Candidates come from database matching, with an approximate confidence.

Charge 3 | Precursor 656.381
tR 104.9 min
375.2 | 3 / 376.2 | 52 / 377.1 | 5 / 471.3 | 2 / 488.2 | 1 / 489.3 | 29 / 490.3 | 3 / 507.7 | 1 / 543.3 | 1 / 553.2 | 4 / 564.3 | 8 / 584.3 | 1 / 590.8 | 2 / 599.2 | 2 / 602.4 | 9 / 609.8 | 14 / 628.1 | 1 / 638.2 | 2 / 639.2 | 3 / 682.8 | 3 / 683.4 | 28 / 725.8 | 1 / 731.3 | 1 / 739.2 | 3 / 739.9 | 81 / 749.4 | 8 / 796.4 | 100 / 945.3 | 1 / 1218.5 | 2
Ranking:
#1 (tmt)-SLDESALC(cam)IFILK(tmt), 90%
Molecular formula: C84[13C]8H153N17[15N]2O25S; Explained intensity: 91%; Backbone bonds with an ion: 5 of 12; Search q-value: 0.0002; Protein's organism: Mus musculus
Matched peaks:
375.2 | 3 = y4^2+ / 376.2 | 52 = y1 / 377.1 | 5 = y1 iso1 / 471.3 | 2 = unassigned / 488.2 | 1 = unassigned / 489.3 | 29 = y2 / 490.3 | 3 = y2 iso1 / 507.7 | 1 = unassigned / 543.3 | 1 = unassigned / 553.2 | 4 = b8^2+ / 564.3 | 8 = unassigned / 584.3 | 1 = unassigned / 590.8 | 2 = unassigned / 599.2 | 2 = unassigned / 602.4 | 9 = y3 / 609.8 | 14 = b9^2+ / 628.1 | 1 = unassigned / 638.2 | 2 = unassigned / 639.2 | 3 = unassigned / 682.8 | 3 = unassigned / 683.4 | 28 = b10^2+ / 725.8 | 1 = unassigned / 731.3 | 1 = unassigned / 739.2 | 3 = unassigned / 739.9 | 81 = b11^2+ / 749.4 | 8 = y4 / 796.4 | 100 = b12^2+ / 945.3 | 1 = unassigned / 1218.5 | 2 = b9

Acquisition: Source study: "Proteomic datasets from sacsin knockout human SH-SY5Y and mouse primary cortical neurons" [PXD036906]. The biological source of the sample is Mus musculus. The protease used was trypsin. Method used for fragmentation: CID. MS2 resolution: low (0.5 m/z tolerance).